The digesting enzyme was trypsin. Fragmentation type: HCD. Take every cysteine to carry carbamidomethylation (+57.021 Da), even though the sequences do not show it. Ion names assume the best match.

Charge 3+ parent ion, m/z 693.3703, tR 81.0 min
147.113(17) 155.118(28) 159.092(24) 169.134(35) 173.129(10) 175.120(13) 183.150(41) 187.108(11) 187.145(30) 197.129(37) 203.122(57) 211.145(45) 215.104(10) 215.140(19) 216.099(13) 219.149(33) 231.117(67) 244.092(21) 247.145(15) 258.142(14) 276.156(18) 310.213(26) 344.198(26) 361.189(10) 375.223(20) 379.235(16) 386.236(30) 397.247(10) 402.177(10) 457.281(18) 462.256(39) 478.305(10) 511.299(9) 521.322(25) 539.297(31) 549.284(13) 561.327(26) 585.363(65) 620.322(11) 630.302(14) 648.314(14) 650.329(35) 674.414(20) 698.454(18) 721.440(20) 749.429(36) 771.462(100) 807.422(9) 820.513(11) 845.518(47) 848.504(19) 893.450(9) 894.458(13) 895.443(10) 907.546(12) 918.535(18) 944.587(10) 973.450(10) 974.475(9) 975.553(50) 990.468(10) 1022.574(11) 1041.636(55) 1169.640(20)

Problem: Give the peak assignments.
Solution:
ion	m/z
y7	771.462
y9	975.553
y4	462.256
a2	219.149
y7++	386.236
y5	561.327
int. PLV	310.213
imm. W	159.092
y3	375.223
y6	674.414
y2	276.156
y8	918.535
int. FPLV	457.281
y1	147.113
b2	247.145
b5	648.314
b5-H2O	630.302
y2-H2O	258.142
a5	620.322
int. PLVS	397.247
int. NTW	402.177
b8	990.468
b3	361.189
b8-NH3	973.450

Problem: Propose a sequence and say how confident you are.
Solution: FVNTWVDQIGFPLVSVEK
How sure: 99%

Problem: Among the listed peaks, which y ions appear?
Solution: y1, y2, y3, y4, y5, y6, y7, y8 and y9.

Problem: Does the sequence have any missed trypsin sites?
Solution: None.

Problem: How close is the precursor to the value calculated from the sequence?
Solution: The deviation from the calculated m/z of 693.3701 is +0.3 ppm.